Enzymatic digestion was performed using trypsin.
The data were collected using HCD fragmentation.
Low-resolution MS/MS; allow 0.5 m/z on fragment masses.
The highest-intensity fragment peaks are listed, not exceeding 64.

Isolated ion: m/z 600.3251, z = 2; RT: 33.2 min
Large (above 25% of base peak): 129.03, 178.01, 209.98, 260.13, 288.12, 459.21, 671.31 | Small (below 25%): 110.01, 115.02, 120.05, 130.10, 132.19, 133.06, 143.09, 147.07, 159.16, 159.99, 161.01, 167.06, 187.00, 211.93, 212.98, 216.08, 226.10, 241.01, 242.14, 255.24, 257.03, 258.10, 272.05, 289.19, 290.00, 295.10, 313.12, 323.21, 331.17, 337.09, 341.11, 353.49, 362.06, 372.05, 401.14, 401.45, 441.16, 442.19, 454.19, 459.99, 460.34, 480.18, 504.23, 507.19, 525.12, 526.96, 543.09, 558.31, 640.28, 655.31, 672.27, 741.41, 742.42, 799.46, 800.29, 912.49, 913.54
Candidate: TWLKPDPSQK
Confidence: secure
Mods: none; Elemental formula: C55H86N14O16; Monoisotopic mass: 1198.6346 Da; Precursor mass error: +0.9 ppm; Intensity explained: 56%; Bonds covered: 6 of 9; Precursor neutral mass: 1198.636 Da; Specificity: one end was not made by the enzyme; Residues the ladder does not order: T1-W2, P5-D6, S8-Q9
Matched peaks: 129.03 y1-H2O; 147.07 y1; 159.16 immonium W; 258.10 y2-NH3; 260.13 a2; 288.12 b2; 362.06 y3; 401.14 b3; 441.16 y4-H2O; 459.21 y4; 671.31 y6; 672.27 y6 isotope; 741.41 b6; 742.42 b6 isotope; 799.46 y7; 800.29 y7 isotope; 912.49 y8; 913.54 y8 isotope